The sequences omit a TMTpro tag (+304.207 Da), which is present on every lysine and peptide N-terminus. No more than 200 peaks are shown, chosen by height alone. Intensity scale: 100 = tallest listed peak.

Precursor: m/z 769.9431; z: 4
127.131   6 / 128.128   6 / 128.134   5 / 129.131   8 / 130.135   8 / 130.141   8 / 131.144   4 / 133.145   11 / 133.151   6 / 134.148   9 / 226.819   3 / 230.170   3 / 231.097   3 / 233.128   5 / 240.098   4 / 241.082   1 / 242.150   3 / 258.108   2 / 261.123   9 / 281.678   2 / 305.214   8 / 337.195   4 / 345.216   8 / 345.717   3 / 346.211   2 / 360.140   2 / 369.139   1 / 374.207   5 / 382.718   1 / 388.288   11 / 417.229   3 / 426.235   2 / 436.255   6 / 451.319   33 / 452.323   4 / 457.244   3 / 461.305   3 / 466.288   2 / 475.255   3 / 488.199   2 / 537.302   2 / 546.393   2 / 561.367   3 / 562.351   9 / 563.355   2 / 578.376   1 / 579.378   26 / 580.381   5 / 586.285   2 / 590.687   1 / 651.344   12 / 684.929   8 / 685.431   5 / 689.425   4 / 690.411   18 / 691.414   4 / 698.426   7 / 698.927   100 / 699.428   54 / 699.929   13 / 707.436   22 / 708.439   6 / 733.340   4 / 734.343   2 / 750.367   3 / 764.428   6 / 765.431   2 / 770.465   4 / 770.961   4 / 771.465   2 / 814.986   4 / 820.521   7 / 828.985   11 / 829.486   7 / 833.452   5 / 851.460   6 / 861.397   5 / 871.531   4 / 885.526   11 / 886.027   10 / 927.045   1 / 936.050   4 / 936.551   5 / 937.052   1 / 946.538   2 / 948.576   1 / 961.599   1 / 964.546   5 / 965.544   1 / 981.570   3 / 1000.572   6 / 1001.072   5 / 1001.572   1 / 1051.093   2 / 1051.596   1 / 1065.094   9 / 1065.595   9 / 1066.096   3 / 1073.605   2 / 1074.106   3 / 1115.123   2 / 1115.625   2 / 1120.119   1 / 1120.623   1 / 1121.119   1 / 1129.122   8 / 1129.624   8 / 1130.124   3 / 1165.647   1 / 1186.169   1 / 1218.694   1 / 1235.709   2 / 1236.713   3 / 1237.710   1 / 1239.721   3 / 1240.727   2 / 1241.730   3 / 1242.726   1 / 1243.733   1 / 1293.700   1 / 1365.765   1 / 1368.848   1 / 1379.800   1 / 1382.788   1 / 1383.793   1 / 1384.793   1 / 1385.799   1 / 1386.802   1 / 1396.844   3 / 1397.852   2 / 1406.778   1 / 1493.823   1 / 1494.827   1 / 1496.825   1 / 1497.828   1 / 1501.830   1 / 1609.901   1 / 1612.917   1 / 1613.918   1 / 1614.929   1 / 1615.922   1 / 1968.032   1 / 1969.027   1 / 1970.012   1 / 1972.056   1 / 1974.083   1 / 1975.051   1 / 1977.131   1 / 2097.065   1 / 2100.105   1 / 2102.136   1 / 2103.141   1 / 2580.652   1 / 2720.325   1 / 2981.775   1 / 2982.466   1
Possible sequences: {"MTNLSLKPYLTEEQIQQK": 0.50, "MTNLSLKPYITEEQIQQK": 0.50}
These differ only by I and L, which have the same mass.
Neutral mass: 3075.743 Da
Annotation (best match): y1+ 451.319; y2+ 579.378; y3+ 707.436; y4+ 820.521; y5+ 948.576; b1+ 436.255; b2+ 537.302; b3+ 651.344; b4+ 764.428; b5+ 851.460; b6+ 964.546; b7+ 1396.844; b7++ 698.927; b9++ 828.985; b10++ 885.526; b11++ 936.050; b12++ 1000.572; b13++ 1065.094; b14++ 1129.122; y2-H2O+ 561.367; y2-NH3+ 562.351; y2-NH3++ 281.678; y3-H2O+ 689.425; y3-NH3+ 690.411; b5-H2O+ 833.452; b6-H2O+ 946.538; b11-H2O++ 927.045; b14-H2O++ 1120.119; a6+ 936.551; a7+ 1368.848; internal TE 231.097; internal PY-CO 233.128; internal EQ-H2O 240.098; internal QI 242.150; internal EQ 258.108; internal PY 261.123; internal TEE 360.140; internal PYL 374.207; internal PYLT 475.255; internal TEEQ 488.199; internal LK 546.393; internal PYLTEE 733.340; cleaved tag 305.214; reporter ion 127.131; reporter ion 128.128; reporter ion 128.134; reporter ion 129.131; reporter ion 130.135; reporter ion 130.141; reporter ion 131.144; reporter ion 133.145; reporter ion 133.151; reporter ion 134.148; y1+ isotope 452.323; y2-NH3+ isotope 563.355; y2+ isotope 580.381; y3-NH3+ isotope 691.414; b7++ isotope 699.428; b7++ 2nd isotope 699.929; y3+ isotope 708.439; internal PYLTEE isotope 734.343; b4+ isotope 765.431; b9++ isotope 829.486; b10++ isotope 886.027; b6+ isotope 965.544; b12++ isotope 1001.072; b12++ 2nd isotope 1001.572; b13++ isotope 1065.595; b13++ 2nd isotope 1066.096; b14-H2O++ isotope 1120.623; b14-H2O++ 2nd isotope 1121.119; b14++ isotope 1129.624; b14++ 2nd isotope 1130.124; b7+ isotope 1397.852

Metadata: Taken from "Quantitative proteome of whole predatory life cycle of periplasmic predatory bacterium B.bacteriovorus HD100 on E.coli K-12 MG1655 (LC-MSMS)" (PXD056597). The specimen is from Bdellovibrio bacteriovorus HD100. Sample conditions: strain: HD100 and K-12 MG1655; material: cell pellet; genotype: wild type; medium: Ca/HEPES buffer. The digesting enzyme was trypsin. These spectra were measured on Orbitrap Fusion Lumos.